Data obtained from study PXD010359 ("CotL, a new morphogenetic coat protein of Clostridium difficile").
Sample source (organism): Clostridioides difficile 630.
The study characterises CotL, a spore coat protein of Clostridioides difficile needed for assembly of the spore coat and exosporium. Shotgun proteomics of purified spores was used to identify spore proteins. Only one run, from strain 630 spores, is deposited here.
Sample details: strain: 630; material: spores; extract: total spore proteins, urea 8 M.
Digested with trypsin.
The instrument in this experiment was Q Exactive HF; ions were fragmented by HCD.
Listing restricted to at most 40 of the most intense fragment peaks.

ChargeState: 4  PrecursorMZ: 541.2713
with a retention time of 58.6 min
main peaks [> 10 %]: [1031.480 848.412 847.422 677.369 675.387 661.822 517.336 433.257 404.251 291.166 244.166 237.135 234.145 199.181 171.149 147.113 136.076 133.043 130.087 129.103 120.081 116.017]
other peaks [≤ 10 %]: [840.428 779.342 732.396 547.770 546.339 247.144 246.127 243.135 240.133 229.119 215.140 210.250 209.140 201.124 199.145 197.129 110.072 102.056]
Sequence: KYPDKNFSNLDYC[+57.0215]LIGSK
ID confidence: highly likely
Mods: carbamidomethylation on C13
Chemical formula: C97H148N24O30S
Calculated monoisotopic mass: 2161.0514 Da
Backbone bonds with an ion: 8 of 17
Protein match: Exosporium glycoprotein (bclA1, Q18D69)
Location: 17-34
Neutral mass: 2161.056 Da
Residues the ladder does not order: K1-N9, L10-D11
Peak annotations: y1-18 at 129.10 | immonium Y at 136.08 | y3 at 291.17 | y4 at 404.25 | y5 at 517.34 | y1 at 147.11 | y6 at 677.37 | immonium F at 120.08 | immonium C(cam) at 133.04 | b11^2+ at 661.82 | y2 at 234.15 | y1-17 at 130.09 | int. LD-28 at 201.12 | y7 at 840.43 | int. LD at 229.12 | b9^2+ at 547.77